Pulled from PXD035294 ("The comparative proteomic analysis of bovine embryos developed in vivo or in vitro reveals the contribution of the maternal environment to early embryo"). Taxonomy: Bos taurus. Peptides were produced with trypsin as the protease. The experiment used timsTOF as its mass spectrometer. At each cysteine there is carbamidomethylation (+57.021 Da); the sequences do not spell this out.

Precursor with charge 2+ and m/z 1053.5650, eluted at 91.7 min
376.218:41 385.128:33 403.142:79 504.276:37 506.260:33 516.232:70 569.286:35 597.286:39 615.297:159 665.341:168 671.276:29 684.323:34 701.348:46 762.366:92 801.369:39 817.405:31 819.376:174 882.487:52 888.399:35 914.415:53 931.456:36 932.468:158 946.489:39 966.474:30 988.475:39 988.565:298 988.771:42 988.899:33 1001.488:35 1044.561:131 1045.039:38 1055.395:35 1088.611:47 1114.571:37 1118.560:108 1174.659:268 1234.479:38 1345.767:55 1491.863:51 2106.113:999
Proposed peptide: LTGEDVFGISVPLITSTTGAK
Conf.: 90%
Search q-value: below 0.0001 | Taxon: Bos taurus | Residues whose order the peaks leave open: L1-T2, G3-D5, S10-V11, P12-I14, T15-T17, T18-K21
Ions assigned:
376.218  y4
665.341  y7
988.565  y10
1174.659  y12
1491.863  y15
946.489  y19(2+)
516.232  b5
615.297  b6
762.366  b7
819.376  b8
932.468  b9
1118.560  b11
597.286  b6-H2O
801.369  b8-H2O
1001.488  b10-H2O
1044.561  parent-H2O(2+)
1045.039  parent-NH3(2+)
2106.113  parent
403.142  internal-TGED